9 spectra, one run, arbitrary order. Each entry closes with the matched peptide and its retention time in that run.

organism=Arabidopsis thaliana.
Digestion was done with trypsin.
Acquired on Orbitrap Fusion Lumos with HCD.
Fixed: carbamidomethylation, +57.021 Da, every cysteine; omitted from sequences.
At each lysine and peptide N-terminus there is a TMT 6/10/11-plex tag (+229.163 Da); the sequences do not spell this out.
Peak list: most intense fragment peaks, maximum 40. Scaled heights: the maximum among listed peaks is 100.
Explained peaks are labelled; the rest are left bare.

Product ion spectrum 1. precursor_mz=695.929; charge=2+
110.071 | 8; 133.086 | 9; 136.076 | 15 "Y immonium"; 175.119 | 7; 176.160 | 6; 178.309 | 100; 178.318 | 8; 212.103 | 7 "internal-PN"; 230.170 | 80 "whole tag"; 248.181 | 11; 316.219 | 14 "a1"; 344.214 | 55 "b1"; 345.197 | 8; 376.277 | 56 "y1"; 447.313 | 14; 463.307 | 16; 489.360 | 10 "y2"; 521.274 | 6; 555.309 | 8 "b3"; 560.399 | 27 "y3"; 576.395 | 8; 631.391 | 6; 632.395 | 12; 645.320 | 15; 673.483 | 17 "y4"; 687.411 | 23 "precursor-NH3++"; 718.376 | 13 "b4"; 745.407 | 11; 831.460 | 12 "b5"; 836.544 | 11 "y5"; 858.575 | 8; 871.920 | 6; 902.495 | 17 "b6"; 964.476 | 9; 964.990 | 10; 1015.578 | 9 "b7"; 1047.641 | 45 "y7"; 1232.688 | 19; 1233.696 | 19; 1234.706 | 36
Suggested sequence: NPNYLAIK (secure)
Elution time: 59.8 minutes

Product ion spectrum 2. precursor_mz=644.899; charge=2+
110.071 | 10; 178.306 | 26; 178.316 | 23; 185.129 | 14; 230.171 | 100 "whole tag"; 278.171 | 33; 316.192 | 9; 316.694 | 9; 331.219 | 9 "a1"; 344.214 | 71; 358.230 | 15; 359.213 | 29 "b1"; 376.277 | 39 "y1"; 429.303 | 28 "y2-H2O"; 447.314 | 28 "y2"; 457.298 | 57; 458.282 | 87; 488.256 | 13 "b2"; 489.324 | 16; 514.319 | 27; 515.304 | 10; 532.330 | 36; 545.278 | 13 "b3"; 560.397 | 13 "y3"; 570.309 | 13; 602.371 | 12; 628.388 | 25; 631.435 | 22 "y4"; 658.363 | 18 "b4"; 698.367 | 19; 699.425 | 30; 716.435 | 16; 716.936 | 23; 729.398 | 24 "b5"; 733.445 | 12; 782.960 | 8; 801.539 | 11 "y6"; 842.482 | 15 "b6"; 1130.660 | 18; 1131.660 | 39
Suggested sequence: EEGIALAK (secure)
Elution time: 50.0 minutes

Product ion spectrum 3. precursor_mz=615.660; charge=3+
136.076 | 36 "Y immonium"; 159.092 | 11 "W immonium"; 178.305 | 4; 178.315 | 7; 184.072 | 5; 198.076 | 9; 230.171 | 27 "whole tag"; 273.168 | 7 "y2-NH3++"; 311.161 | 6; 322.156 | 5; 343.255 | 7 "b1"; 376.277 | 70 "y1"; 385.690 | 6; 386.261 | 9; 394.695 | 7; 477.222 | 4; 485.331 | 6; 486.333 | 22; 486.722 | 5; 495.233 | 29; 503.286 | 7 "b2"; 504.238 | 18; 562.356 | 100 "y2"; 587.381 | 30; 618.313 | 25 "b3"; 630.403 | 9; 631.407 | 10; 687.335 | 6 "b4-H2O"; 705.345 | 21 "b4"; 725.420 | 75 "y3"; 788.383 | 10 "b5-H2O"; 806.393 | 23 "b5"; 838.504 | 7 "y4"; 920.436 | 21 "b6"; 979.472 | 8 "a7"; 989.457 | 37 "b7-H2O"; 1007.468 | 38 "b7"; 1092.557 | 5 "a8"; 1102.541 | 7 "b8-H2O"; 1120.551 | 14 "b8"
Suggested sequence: LCDSTNSLYWK (secure)
Elution time: 79.6 minutes

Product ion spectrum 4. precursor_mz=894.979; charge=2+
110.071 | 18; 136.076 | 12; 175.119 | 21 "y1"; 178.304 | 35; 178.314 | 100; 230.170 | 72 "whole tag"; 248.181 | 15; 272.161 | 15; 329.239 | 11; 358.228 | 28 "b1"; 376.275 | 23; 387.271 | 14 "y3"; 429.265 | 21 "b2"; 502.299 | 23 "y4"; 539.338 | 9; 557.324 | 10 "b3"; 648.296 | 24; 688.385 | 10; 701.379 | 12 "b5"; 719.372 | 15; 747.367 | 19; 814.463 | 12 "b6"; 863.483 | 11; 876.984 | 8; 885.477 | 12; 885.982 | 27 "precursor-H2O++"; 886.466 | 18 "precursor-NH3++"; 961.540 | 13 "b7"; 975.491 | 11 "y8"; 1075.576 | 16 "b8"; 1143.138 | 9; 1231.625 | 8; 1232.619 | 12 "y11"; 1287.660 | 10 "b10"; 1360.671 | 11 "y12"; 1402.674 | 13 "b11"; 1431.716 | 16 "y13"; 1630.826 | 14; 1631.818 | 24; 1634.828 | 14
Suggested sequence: QAQGSLFNPDDVLR (secure)
Elution time: 81.6 minutes

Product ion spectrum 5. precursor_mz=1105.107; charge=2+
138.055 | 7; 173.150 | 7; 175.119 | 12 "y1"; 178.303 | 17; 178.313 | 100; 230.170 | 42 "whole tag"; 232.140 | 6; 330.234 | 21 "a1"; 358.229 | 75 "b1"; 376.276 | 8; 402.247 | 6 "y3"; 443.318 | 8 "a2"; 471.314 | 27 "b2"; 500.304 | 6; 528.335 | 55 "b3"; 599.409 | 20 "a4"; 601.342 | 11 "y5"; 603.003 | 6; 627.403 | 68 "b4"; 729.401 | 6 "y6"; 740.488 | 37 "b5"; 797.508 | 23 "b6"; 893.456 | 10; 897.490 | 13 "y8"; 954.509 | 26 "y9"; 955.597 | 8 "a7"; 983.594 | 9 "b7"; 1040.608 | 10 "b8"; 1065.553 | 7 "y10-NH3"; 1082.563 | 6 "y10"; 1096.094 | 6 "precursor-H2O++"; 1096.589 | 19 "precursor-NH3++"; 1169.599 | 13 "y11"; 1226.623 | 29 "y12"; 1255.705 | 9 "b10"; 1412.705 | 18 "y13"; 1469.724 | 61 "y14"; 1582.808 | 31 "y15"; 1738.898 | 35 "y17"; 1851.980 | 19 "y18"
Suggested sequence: QIGVIGWGSQGPAQAQNLR (secure)
Elution time: 79.8 minutes

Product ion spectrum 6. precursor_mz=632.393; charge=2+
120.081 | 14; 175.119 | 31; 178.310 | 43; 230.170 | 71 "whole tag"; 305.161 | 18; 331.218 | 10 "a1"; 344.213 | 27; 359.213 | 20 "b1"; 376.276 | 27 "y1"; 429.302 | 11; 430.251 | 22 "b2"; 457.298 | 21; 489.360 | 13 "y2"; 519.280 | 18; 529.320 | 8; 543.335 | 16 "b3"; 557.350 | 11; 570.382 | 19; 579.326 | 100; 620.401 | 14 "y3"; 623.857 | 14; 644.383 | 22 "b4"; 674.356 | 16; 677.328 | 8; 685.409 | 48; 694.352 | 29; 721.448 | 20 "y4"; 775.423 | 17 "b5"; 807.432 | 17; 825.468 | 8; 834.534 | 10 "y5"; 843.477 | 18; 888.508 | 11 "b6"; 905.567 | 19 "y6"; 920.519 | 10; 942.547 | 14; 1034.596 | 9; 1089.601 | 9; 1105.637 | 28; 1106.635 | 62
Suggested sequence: EALTMLK (secure)
Likely interfering peptide: NILDGTVFR, 2+, precursor 632.37. Ions: y1 175.119, b2 457.298, b3 570.382, y5 579.326, b4 685.409, y6 694.352, y7 807.432, b6 843.477, y8 920.519, b7 942.547
Elution time: 68.4 minutes

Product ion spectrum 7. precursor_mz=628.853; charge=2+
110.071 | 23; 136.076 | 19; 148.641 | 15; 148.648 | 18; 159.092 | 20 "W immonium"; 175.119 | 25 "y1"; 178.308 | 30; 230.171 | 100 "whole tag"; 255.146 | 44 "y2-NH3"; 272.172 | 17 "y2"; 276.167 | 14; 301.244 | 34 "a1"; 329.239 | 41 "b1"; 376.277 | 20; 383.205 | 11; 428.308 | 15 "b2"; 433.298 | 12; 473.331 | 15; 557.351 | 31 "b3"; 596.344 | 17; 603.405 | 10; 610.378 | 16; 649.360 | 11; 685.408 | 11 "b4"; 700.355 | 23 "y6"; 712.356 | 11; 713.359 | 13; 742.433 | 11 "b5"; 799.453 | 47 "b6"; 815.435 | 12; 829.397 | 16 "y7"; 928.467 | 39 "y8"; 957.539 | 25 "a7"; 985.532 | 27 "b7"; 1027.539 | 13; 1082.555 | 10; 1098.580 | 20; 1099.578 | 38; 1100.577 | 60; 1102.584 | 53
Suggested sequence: VVEQGGWPR (secure)
Elution time: 47.3 minutes

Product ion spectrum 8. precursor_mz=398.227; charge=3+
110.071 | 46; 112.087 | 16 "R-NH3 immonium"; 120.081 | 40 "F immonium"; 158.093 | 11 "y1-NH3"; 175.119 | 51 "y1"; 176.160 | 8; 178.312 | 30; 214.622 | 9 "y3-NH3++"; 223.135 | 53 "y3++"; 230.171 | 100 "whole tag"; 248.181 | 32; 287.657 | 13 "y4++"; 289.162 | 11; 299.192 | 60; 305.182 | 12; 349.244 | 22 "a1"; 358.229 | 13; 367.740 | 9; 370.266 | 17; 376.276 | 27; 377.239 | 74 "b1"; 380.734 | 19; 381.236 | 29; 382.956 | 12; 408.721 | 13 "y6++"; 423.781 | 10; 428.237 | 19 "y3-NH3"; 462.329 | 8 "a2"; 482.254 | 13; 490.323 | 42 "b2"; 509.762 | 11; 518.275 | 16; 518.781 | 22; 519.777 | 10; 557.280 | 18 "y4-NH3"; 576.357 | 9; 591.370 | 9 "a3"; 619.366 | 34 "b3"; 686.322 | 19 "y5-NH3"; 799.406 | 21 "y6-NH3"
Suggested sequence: FLEENRR (secure)
Elution time: 27.1 minutes

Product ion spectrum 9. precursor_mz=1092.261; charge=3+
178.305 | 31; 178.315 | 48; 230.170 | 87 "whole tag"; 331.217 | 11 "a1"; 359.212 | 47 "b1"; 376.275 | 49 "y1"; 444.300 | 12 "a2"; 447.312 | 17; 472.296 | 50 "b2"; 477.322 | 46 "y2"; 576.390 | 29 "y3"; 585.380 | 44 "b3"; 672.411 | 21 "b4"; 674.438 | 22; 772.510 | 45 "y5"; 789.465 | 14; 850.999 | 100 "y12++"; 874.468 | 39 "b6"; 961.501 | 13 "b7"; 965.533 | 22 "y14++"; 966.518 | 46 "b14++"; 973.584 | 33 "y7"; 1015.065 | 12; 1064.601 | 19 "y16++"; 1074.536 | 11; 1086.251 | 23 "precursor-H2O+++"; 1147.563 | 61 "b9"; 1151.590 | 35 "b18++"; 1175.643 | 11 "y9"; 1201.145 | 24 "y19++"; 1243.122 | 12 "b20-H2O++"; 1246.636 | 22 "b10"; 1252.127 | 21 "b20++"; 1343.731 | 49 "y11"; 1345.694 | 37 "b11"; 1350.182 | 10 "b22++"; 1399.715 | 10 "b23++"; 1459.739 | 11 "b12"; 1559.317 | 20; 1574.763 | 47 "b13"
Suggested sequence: EIISSDSADVVNDKPASDSNPVVTK (secure)
Elution time: 68.6 minutes